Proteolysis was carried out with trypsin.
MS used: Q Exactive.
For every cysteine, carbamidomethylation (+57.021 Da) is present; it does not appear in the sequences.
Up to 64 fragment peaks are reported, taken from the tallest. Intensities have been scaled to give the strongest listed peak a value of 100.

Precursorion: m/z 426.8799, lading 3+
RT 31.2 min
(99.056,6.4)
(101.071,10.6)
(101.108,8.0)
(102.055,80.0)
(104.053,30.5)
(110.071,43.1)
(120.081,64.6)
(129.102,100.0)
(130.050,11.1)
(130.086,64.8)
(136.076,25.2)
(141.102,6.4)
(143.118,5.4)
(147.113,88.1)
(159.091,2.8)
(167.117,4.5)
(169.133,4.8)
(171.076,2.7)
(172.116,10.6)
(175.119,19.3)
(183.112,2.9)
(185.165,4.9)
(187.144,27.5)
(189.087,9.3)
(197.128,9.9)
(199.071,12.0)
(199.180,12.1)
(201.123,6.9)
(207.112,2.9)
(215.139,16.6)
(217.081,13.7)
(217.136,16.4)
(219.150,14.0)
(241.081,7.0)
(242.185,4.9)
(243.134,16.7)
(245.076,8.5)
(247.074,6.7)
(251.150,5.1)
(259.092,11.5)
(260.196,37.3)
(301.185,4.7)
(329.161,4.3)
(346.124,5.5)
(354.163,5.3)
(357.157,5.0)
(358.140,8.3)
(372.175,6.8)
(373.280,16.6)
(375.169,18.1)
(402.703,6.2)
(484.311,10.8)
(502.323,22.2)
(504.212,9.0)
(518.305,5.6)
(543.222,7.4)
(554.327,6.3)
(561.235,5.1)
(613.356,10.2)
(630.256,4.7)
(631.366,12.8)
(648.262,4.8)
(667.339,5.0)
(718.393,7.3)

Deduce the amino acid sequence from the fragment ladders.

For precursor m/z 426.8799 and charge 3+: neutral mass 1277.618 Da.

Take water plus a proton (19.018) as the start and read the y series from the C-terminus:
y1 147.113: +128.095 = K
y2 260.196: +113.083 = L/I
y3 373.280: +113.084 = L/I
y4 502.323: +129.043 = E
y5 631.366: +129.043 = E
y6 718.393: +87.027 = S
Intact peptide (MH+) less the final y ion: 560.23 = a gap, not read here

b series, N-terminal residue first, counted from a proton (1.007):
b? 375.169: +374.162 = a gap, not read here
b? 504.212: +129.043 = E
b? 561.235: +57.023 = G
b? 648.262: +87.027 = S

Sequence with mass gaps: <gap 374.162>EGSEELLK. L is written for L/I.

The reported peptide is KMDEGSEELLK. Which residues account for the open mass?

KMD weighs 374.162, for the gap of 374.162.
Its calculated mass is 1277.617 Da, and the precursor gives 1277.618.

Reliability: confident, 99%
Explained peaks: y1 (147.113), y2 (260.196), y3 (373.280), y3^2 (187.144), y4 (502.323), y5 (631.366), y6 (718.393), b3 (375.169), b4 (504.212), b5 (561.235), b6 (648.262), y1-18 (129.102), y1-17 (130.086), y2-18 (242.185), y4-18 (484.311), y5-18 (613.356), b3-18 (357.157), b3-17 (358.140), b5-18 (543.222), b6-18 (630.256), a1 (101.108), SEE internal (346.124), EEL-18 internal (354.163), EEL internal (372.175), immonium E (102.055), immonium M (104.053)